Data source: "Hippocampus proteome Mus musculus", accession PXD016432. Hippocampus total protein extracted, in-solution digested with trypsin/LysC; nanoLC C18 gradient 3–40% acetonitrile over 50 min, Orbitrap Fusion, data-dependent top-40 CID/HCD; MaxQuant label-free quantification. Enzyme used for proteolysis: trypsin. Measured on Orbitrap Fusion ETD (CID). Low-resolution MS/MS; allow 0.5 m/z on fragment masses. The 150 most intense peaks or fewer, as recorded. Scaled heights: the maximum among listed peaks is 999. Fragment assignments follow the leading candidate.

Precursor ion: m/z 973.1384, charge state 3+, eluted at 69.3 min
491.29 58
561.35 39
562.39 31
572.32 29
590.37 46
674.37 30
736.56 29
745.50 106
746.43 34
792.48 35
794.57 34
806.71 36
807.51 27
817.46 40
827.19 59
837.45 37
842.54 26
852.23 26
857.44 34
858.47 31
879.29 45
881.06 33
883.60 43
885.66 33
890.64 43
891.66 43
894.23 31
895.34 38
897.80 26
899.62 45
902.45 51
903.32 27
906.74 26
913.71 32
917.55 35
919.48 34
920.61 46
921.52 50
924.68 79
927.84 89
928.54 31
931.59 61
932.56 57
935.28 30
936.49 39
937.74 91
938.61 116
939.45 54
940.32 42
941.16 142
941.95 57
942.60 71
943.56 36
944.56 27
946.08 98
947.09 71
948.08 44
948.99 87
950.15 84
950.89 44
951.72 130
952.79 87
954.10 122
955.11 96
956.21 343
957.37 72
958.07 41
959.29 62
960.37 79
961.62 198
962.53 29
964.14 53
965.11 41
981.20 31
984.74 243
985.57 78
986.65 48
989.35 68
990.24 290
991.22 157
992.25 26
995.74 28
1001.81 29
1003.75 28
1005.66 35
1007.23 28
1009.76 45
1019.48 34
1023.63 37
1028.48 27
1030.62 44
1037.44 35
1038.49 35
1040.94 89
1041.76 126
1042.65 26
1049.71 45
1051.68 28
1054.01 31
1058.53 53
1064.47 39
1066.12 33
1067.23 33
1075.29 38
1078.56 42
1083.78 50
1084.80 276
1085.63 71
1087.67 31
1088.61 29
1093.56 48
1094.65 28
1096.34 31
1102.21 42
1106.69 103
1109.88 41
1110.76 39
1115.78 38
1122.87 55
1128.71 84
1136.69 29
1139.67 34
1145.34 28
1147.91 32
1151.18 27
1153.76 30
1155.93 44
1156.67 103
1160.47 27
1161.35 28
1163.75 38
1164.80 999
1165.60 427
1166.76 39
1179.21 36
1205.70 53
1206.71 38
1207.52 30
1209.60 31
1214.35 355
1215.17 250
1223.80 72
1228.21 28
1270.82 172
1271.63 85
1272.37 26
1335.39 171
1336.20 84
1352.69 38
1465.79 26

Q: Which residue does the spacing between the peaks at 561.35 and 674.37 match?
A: The spacing comes out at 113.02. That corresponds to leucine or isoleucine (L/I), residue mass 113.08.

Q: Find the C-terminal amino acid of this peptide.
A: Arginine, R.

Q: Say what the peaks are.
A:
561.35  y4
674.37  y5
941.16  y15(2+)
984.74  y16(2+)
1040.94  y17(2+)
1084.80  y18(2+)
1164.80  y19(2+)
1214.35  y20(2+)
1270.82  y21(2+)
1335.39  y22(2+)
491.29  b4
590.37  b5
837.45  b7
1037.44  b9
745.50  y6 or y12(2+)

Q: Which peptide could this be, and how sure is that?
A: FTELVC(+57.02)SLSDIYQMEKDIAIEQER
Probability: 99%

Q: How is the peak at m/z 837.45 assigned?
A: For m/z 837.45, the assignment is b7: the first 7 residues (FTELVCS), charge 1+.